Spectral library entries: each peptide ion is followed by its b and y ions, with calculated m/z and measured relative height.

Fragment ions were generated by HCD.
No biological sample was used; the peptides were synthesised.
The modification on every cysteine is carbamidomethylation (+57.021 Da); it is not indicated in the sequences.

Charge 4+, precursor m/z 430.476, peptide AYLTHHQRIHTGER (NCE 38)
175.12:44 y1; 181.10:3 y3^2; 235.11:8 b2; 290.16:3 y7^3; 300.15:3 y5^2;
304.16:1 y2; 361.18:10 y3; 362.18:2 b6^2; 378.54:9 y9^3; 424.22:25 y10^3;
434.74:9 y7^2; 457.90:8 y11^3; 462.23:20 y4; 495.60:3 y12^3; 498.77:34 y8^2;
567.30:100 y9^2; 599.29:14 y5; 635.83:26 y10^2; 686.35:20 y11^2; 712.37:10 y6;
742.90:3 y12^2

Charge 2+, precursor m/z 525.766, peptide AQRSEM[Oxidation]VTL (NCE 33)
132.10:23 y1; 200.10:7 b2; 233.15:73 y2; 286.64:6 b5^2; 332.22:1 y3;
356.20:8 b3; 360.16:61 b6^2; 409.69:7 b7^2; 443.24:4 b4; 460.22:40 b8^2;
572.28:39 b5; 719.31:100 b6; 818.38:59 b7; 851.43:4 y7; 919.43:14 b8

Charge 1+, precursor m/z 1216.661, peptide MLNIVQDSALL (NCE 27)
359.17:79 b3; 472.26:100 b4; 571.33:67 b5; 646.34:17 y6; 699.39:32 b6;
814.41:32 b7; 901.44:35 b8; 972.48:70 b9; 1085.57:63 b10

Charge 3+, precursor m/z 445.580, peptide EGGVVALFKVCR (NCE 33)
175.12:8 y1; 187.07:2 b2; 244.09:1 b3; 281.66:14 y4^2; 335.15:13 y2;
343.16:1 b4; 355.19:46 y5^2; 411.74:47 y6^2; 434.22:53 y3; 447.25:100 y7^2;
496.79:76 y8^2; 546.32:4 y9^2; 562.31:64 y4; 574.83:6 y10^2; 603.34:4 y11^2;
709.38:81 y5; 822.47:27 y6; 893.50:19 y7; 992.57:4 y8

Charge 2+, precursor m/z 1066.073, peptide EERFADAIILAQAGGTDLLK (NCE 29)
147.11:29 y1; 260.20:28 y2; 373.28:29 y3; 415.19:12 b3; 488.31:9 y4;
579.81:12 b10^2; 589.36:10 y5; 615.33:7 b11^2; 633.30:7 b5; 646.38:8 y6;
703.40:30 y7; 714.88:10 b13^2; 748.33:100 b6; 774.44:32 y8; 879.94:15 b17^2;
902.49:12 y9; 932.45:41 b8; 936.48:5 b18^2; 937.03:17 y18^2; 973.53:34 y10;
993.02:5 b19^2; 1001.55:37 y19^2; 1045.53:50 b9; 1086.62:29 y11; 1158.62:45 b10;
1199.70:24 y12; 1229.65:35 b11; 1357.71:30 b12; 1383.82:37 y14; 1428.75:19 b13;
1485.77:6 b14; 1758.87:17 b17; 1871.95:9 b18

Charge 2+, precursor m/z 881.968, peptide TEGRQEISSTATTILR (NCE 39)
175.12:100 y1; 231.10:22 b2; 288.20:17 y2; 444.22:31 b4; 701.32:28 b6;
766.92:60 y14^2; 775.47:19 y7; 814.41:11 b7; 862.50:13 y8; 901.44:12 b8;
949.53:78 y9; 1062.62:39 y10; 1160.55:15 b11; 1191.66:38 y11; 1319.72:28 y12

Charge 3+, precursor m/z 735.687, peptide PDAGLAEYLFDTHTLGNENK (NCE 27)
147.11:41 y1; 213.09:86 b2; 261.16:56 y2; 284.12:69 b3; 341.15:41 b4;
454.23:52 b5; 507.25:42 y9^2; 525.27:15 b6; 561.26:21 y5; 654.31:38 b7;
674.35:40 y6; 694.84:27 y12^2; 775.39:41 y7; 776.38:42 y13^2; 840.90:24 y14^2;
876.42:100 y15^2; 912.45:33 y8; 930.46:17 b9; 932.96:44 y16^2; 961.47:58 y17^2;
996.99:93 y18^2; 1013.50:27 y9; 1054.50:53 y19^2; 1128.53:22 y10; 1275.60:25 y11